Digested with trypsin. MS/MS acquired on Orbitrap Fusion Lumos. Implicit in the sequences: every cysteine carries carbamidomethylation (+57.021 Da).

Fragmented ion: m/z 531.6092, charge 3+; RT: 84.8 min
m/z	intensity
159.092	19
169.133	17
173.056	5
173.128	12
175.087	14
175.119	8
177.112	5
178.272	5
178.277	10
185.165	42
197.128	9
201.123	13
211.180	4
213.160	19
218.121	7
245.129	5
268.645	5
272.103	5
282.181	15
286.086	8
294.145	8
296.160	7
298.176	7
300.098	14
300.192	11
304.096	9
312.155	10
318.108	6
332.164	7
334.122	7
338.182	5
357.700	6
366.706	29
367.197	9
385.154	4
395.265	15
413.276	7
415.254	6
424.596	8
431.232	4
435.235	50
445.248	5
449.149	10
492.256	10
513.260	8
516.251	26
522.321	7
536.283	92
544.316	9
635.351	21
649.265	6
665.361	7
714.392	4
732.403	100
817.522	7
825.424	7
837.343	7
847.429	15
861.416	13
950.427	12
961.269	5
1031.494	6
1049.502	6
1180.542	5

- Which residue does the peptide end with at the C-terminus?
  R (arginine).

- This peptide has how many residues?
  Its length is 13 residues.

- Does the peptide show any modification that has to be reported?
  Affirmative: oxidation on W6.

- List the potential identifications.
  IVSLMW(ox)DPVTPYR
Confidence: 95%
Other contenders: none close

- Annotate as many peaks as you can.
  175.119 = y1 +R; 338.182 = y2 +Y; 435.235 = y3 +P; 218.121 = y3^2; 536.283 = y4 +T; 268.645 = y4^2; 635.351 = y5 +V; 732.403 = y6 +P; 366.706 = y6^2; 847.429 = y7 +D; 1049.502 = y8 +W(ox); 1180.542 = y9 +M; 213.160 = b2 +IV; 300.192 = b3 +S; 413.276 = b4 +L; 544.316 = b5 +M; 861.416 = b7 +W(ox)D; 714.392 = y6-18; 357.700 = y6-18^2; 1031.494 = y8-18; 516.251 = y8-18^2; 282.181 = b3-18; 395.265 = b4-18; 185.165 = a2; 169.133 = internal PV-28; 173.128 = internal SL-28; 197.128 = internal PV; 201.123 = internal SL; 298.176 = internal PVT; 312.155 = internal DPV; 318.108 = internal W(ox)D; 332.164 = internal SLM; 334.122 = internal MW(ox); 431.232 = internal VSLM; 449.149 = internal MW(ox)D; 159.092 = imm. W

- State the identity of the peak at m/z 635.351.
  At m/z 635.351 the ion is y5, which denotes the last 5 residues (VTPYR), charge 1+.

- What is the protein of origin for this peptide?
  Elongator complex protein 1 (ELP1, O95163), residues 346 to 358.